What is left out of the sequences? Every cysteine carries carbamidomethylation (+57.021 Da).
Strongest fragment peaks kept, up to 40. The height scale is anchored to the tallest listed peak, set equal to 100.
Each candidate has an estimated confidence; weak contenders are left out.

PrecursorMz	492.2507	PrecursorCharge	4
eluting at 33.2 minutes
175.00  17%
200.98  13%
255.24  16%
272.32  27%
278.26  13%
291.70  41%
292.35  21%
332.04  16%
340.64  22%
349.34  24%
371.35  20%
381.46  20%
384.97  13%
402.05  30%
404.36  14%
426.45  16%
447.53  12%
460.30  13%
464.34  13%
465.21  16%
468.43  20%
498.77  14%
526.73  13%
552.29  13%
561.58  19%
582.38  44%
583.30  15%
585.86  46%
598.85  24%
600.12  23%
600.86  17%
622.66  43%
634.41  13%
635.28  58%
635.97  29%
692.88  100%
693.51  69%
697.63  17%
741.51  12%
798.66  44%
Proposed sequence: KRNPEPW(diox)ETVDPNVPR (80%)
Fragment annotation:
ion	m/z
b11++	692.88
b10++	635.28
b9++	585.86
y5	582.38
b13++	798.66
y10++	622.66
y5++	291.70
y2	272.32
y6++	349.34
y3	371.35
y4-NH3 or a4	468.43
y6	697.63
y2-NH3	255.24
y5 isotope	583.30
b12++	741.51

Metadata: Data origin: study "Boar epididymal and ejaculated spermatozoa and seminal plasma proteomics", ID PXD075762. The analysed material came from Sus scrofa domesticus. Experimental condition: strain: Pietrain; material: ejaculated spermatozoa; health: mature fertile; fraction: gel band 19; extract: SDS extraction, SDS-PAGE in-gel tryptic digest. The protein sample was treated with trypsin for digestion. Instrument: LTQ Orbitrap Velos (fragmentation by CID). Fragment m/z values are accurate only to about 0.5.